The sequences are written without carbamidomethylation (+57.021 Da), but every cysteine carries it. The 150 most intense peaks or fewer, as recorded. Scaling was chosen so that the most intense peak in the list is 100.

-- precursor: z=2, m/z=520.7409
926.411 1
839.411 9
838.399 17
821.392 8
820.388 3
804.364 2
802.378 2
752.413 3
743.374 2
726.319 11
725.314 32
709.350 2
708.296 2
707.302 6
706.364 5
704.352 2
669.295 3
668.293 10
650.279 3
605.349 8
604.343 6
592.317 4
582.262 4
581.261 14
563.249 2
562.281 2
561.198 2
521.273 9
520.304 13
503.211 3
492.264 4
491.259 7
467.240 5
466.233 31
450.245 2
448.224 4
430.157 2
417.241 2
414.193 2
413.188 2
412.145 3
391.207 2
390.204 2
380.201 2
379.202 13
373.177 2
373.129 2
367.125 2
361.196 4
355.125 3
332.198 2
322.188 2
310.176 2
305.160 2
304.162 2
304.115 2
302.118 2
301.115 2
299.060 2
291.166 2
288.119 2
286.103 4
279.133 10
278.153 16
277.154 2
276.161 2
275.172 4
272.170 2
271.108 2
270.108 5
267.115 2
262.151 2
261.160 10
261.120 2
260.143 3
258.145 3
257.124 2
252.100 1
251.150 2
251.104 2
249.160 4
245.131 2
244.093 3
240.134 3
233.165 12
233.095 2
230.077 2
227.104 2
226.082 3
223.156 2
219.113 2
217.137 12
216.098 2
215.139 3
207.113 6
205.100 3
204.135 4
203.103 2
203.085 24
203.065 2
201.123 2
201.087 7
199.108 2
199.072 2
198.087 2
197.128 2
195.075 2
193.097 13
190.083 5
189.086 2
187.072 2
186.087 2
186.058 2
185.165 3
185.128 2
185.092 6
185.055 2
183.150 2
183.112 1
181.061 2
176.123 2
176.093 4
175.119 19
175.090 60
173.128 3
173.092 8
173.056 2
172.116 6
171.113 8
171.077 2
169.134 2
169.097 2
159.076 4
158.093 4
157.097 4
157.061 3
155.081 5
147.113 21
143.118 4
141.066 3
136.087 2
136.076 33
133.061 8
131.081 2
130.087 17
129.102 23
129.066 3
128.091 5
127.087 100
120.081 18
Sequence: AMLGSN(deam)STMK
Conf.: 0.99
Modifications: deamidation on N6 | Chemical formula: C41H73N11O16S2 | Calculated monoisotopic mass: 1039.4678 Da | Precursor error: -0.5 ppm | Bond coverage: 8 of 9 | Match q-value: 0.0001 | Protein match: Carbamoyl phosphate synthase large chain (carB, B4F2U1) | Position in protein: 931-940 | Stretches of unproven order: A1-M2
Marked peaks: 129.102 y1-H2O; 130.087 y1-NH3; 147.113 y1; 175.090 a2; 176.093 a2 13C; 203.085 b2; 240.134 int. LGS-H2O; 258.145 int. LGS; 260.143 y2-H2O; 278.153 y2; 286.103 int. N(deam)ST-H2O; 304.115 int. N(deam)ST; 379.202 y3; 448.224 y4-H2O; 466.233 y4; 467.240 y4 13C; 563.249 y5-H2O; 581.261 y5; 582.262 y5 13C; 650.279 y6-H2O; 668.293 y6; 669.295 y6 13C; 707.302 y7-H2O; 725.314 y7; 726.319 y7 13C; 820.388 y8-H2O; 838.399 y8

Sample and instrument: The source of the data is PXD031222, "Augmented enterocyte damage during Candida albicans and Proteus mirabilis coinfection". The study's record names Candida albicans and Proteus mirabilis HI4320. Sample details: strain: HI4320; medium: KBM cell culture medium; treatment: none (unconditioned medium); time: 5 h. Cleaved with trypsin. These spectra were measured on Q Exactive HF.